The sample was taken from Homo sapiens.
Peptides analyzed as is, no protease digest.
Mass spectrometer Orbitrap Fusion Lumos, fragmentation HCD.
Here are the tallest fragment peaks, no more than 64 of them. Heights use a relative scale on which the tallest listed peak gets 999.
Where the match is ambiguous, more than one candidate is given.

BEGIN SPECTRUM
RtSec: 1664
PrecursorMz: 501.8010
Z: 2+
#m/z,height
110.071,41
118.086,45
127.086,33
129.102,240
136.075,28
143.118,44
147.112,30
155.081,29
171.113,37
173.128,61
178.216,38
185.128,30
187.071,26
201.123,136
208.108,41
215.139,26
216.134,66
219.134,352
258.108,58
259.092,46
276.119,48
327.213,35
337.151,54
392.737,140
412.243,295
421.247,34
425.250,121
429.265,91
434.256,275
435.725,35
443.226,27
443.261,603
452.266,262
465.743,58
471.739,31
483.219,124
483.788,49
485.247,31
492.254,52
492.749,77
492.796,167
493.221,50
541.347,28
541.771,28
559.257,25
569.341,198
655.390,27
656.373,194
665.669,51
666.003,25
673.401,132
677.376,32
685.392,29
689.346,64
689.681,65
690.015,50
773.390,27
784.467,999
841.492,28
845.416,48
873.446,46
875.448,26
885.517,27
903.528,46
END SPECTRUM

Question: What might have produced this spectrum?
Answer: VARIESKTV
Estimated confidence: secure, 99%

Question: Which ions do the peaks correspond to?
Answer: 784.467 -> b7, 443.261 -> b8^2, 219.134 -> y2, 434.256 -> y4, 452.266 -> y8^2, 569.341 -> b5, 656.373 -> b6, 492.796 -> p-H2O^2, 392.737 -> b7^2, 201.123 -> y2-H2O, 216.134 -> internal SK, 903.528 -> y8, 118.086 -> y1, 143.118 -> a2, 171.113 -> b2, 327.213 -> b3, 541.347 -> a5, 885.517 -> b8

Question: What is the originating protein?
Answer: Phosphoenolpyruvate carboxykinase, cytosolic [GTP] (PCK1, P35558), residues 85 to 93.

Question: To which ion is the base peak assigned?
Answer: Identity of m/z 784.467: b7 - the first 7 residues (VARIESK), charge 1+.